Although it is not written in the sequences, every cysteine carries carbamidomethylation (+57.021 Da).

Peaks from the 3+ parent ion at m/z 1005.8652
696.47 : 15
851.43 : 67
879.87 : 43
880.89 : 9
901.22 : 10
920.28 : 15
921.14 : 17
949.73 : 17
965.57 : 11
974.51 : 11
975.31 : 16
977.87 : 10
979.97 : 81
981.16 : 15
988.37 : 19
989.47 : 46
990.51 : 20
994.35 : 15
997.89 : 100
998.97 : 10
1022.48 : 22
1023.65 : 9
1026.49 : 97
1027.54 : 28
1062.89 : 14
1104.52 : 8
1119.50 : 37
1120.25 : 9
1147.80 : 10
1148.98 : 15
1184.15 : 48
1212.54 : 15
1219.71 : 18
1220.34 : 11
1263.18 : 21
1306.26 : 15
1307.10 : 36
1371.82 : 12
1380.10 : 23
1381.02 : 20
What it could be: none found

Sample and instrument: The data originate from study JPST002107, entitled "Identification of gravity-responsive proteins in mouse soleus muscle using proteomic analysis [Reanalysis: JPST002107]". The origin of the sample is Mus musculus. Conditions of this sample: strain: C57BL/6J; material: soleus muscle; treatment: hypergravity. The sample was digested using trypsin. Spectra from LTQ Orbitrap Elite. Fragment masses are of low resolution, good to about 0.5 m/z.